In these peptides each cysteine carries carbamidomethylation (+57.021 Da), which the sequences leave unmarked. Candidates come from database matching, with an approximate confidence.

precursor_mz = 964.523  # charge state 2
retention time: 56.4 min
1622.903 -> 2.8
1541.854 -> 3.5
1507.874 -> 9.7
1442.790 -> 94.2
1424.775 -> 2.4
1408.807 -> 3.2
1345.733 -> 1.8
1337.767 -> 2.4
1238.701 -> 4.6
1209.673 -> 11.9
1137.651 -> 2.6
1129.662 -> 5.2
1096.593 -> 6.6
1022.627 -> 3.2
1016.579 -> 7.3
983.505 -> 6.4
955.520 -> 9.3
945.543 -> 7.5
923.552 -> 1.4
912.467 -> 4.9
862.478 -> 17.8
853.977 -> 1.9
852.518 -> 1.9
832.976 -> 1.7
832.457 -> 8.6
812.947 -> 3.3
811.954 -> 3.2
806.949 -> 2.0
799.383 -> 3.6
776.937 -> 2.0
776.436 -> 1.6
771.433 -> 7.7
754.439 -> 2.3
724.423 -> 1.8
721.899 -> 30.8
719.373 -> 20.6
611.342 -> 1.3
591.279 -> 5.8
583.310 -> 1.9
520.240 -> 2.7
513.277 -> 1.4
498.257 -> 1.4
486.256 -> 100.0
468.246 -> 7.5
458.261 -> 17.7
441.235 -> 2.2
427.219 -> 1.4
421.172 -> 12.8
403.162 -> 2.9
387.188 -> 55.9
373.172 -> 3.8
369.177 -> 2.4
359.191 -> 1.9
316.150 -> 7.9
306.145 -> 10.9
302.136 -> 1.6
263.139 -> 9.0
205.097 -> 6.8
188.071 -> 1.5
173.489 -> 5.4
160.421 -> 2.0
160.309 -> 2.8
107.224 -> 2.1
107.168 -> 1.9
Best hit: SDLAVPSELALLKAVDTW
Est. probability: 99%
Chemical formula: C88H142N20O28
Share of listed intensity explained: 90%
From protein: Galectin-3-binding protein (LGALS3BP, Q08380)
Position in protein: 311-328
Measured neutral mass: 1927.031 Da
Residues the ladder does not order: S1-L3, S7-E8
Peak annotations: 205.10 y1; 306.15 y2; 316.15 b3; 359.19 a4; 369.18 b4-H2O; 387.19 b4; 403.16 y3-H2O; 421.17 y3; 427.22 int PSEL; 458.26 a5; 468.25 b5-H2O; 486.26 b5; 498.26 int PSELA; 520.24 y4; 583.31 b6; 591.28 y5; 611.34 int PSELAL; 719.37 y6; 721.90 y13^2; 754.44 b15^2; 771.43 y14^2; 799.38 b8; 806.95 y15^2; 811.95 b16^2; 832.46 y7; 862.48 b17^2; 912.47 b9; 945.54 y8; 955.52 parent-H2O^2; 983.51 b10; 1016.58 y9; 1096.59 b11; 1129.66 y10; 1209.67 b12; 1337.77 b13; 1345.73 y12; 1408.81 b14; 1424.78 y13-H2O; 1442.79 y13; 1507.87 b15; 1541.85 y14; 1622.90 b16

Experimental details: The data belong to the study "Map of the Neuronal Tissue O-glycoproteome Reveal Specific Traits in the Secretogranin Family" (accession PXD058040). Derived from Homo sapiens. The sample: strain: SH-SY5Y; material: conditioned culture medium (secretome); genotype: wild type; medium: serum-free RPMI. Protease: trypsin. Data were collected with HCD fragmentation on Orbitrap Fusion.